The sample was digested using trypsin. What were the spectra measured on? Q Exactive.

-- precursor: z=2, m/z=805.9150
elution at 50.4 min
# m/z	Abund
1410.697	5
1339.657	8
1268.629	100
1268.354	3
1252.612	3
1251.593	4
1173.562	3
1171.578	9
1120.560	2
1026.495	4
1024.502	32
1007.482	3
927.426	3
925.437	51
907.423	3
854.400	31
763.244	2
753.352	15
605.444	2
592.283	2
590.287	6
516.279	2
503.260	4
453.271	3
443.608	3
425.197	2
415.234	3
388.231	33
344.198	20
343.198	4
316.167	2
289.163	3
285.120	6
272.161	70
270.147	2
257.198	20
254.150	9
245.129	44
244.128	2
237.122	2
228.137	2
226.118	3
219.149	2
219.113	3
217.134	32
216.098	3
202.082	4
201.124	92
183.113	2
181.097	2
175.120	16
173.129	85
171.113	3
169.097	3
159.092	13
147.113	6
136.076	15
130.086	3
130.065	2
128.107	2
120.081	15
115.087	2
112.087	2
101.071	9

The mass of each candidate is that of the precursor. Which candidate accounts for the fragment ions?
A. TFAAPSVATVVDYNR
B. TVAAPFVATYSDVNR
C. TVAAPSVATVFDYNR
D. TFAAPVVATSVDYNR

Result: B, TVAAPFVATYSDVNR. Count of matched b and y ions: 2 for A, 16 for B, 9 for C and 6 for D.

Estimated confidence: 99%
Marked peaks: [(112.087, "immonium R-NH3"), (120.081, "immonium F"), (136.076, "immonium Y"), (169.097, "int AP"), (171.113, "int VA"), (173.129, "a2"), (175.120, "y1"), (183.113, "b2-H2O"), (201.124, "b2"), (217.134, "int PF-CO"), (245.129, "int PF"), (254.150, "b3-H2O"), (272.161, "b3"), (289.163, "y2"), (316.167, "int APF"), (343.198, "b4"), (344.198, "int PFV"), (388.231, "y3"), (415.234, "int APFV"), (503.260, "y4"), (516.279, "int PFVAT"), (590.287, "y5"), (753.352, "y6"), (854.400, "y7"), (907.423, "y8-H2O"), (925.437, "y8"), (1007.482, "y9-NH3"), (1024.502, "y9"), (1171.578, "y10"), (1251.593, "y11-NH3"), (1268.629, "y11"), (1339.657, "y12"), (1410.697, "y13")]